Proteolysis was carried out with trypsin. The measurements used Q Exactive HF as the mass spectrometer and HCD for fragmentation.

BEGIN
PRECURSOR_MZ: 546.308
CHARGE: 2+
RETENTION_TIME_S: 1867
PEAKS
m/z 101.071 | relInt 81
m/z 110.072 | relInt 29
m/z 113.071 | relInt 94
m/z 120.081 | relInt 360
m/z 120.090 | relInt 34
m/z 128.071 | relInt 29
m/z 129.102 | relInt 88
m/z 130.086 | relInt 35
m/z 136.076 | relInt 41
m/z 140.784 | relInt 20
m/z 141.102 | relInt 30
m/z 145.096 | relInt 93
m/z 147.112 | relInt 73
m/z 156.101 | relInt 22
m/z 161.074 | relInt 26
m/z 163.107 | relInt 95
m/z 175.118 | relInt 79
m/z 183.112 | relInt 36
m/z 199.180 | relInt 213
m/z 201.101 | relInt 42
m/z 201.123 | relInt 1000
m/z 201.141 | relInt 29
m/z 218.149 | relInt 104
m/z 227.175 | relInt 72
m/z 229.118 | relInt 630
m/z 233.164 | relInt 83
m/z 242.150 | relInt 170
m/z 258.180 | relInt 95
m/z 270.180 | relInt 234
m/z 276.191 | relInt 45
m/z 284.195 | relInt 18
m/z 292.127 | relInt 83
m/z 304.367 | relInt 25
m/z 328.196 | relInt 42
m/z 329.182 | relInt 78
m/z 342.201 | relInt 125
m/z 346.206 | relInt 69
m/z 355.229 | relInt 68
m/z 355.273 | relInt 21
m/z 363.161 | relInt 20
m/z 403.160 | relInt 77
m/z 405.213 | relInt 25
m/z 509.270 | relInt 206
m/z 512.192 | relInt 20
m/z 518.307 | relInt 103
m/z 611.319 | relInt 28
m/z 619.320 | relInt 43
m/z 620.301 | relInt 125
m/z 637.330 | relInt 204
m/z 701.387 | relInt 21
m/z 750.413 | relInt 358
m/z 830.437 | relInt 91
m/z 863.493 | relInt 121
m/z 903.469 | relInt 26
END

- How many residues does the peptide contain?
  Length: 9 residues.

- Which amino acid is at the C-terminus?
  Residue: lysine (K).

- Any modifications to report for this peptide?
  No modifications to list.

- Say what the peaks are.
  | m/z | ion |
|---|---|
| 147.112 | y1 +K |
| 218.149 | y2 +A |
| 346.206 | y3 +Q |
| 509.270 | y4 +Y |
| 637.330 | y5 +Q |
| 750.413 | y6 +I |
| 863.493 | y7 +I |
| 229.118 | b2 +DL |
| 342.201 | b3 +I |
| 129.102 | y1-H2O |
| 130.086 | y1-NH3 |
| 328.196 | y3-H2O |
| 329.182 | y3-NH3 |
| 620.301 | y5-NH3 |
| 201.123 | a2 |
| 199.180 | int LI-CO |
| 227.175 | int LI |
| 242.150 | int IQ |
| 292.127 | int QY |
| 405.213 | int IQY |
| 101.071 | imm Q |
| 136.076 | imm Y |

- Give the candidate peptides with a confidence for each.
  DLIIQYQAK, probability 99%

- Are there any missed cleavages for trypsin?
  It has none.

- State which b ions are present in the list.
  b2 and b3.